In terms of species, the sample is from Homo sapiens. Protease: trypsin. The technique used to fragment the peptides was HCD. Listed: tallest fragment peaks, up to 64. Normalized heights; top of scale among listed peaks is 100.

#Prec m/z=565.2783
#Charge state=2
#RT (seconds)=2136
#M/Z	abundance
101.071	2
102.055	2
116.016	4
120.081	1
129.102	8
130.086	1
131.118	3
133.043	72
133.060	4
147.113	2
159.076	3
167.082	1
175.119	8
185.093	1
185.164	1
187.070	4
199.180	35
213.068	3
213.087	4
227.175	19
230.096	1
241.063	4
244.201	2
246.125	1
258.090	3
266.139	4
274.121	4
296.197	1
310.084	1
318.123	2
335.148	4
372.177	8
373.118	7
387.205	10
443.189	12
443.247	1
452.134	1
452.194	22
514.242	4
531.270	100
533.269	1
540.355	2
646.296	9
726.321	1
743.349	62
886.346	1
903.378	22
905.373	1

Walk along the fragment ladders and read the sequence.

The precursor appears at m/z 565.2783 with charge 2+; its neutral mass is 1128.542 Da.

y ions read from the C-terminal end; the starting point is water plus a proton (19.018):
y1 175.119: +156.101 = R
y2 335.148: +160.029 = C(+57.02)
y4 531.270: +196.122 = a gap consistent with P + V
y5 646.296: +115.026 = D
y6 743.349: +97.053 = P
y7 903.378: +160.029 = C(+57.02)
Beyond the last y ion, up to the whole peptide (MH+): 226.17 = perhaps L/I + L/I

b series | from N-terminus | start H+ (1.007):
b2 227.175: +226.168 = perhaps L/I + L/I
b3 387.205: +160.030 = C(+57.02)

Combined: [226.168 Da]C(+57.02)PD[196.122 Da]C(+57.02)R. These steps give only the mass of each gap.

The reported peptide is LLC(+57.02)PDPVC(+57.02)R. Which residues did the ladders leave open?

226.168: LL, 226.168 by calculation
196.122: PV, 196.121 by calculation
The whole peptide comes to 1128.542 Da, against 1128.542 measured.

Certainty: 0.99
Explained peaks:
133.04  imm C(cam)
175.12  y1+
185.09  int PD-CO
199.18  a2+
213.09  int PD
227.18  b2+
230.10  int C(+57.02)P-CO
246.13  int LC(+57.02)-CO
258.09  int C(+57.02)P
266.14  y4++
274.12  int LC(+57.02)
318.12  y2-NH3+
335.15  y2+
372.18  y6++
373.12  int C(+57.02)PD
387.21  b3+
443.19  y7-H2O++
452.19  y7++
514.24  y4-NH3+
531.27  y4+
646.30  y5+
726.32  y6-NH3+
743.35  y6+
886.35  y7-NH3+
903.38  y7+